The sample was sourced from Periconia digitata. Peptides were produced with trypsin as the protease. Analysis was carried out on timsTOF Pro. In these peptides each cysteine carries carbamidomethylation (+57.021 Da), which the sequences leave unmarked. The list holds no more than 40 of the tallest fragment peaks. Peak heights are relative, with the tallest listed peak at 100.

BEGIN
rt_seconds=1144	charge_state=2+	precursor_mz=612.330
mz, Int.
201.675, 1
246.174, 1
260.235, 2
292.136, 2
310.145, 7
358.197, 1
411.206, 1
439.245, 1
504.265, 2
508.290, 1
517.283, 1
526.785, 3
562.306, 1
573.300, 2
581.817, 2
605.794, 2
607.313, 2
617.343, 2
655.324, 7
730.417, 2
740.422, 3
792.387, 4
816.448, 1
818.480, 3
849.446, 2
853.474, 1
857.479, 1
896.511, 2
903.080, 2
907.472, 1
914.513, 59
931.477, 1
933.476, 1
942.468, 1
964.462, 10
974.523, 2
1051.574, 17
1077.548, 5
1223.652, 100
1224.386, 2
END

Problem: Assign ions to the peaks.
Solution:
292.136 b(3)-H2O
310.145 b(3)
358.197 y(3)-NH3
504.265 y(4)
517.283 y(9)-H2O^2+
607.313 b(6)
617.343 y(5)
655.324 int(PSIIED)
730.417 y(6)
849.446 b(8)
896.511 y(8)-H2O
914.513 y(8)
964.462 b(9)
1051.574 y(9)
1077.548 b(10)
1223.652 prec

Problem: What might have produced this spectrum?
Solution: TAHPSIIEDLK, probability 0.99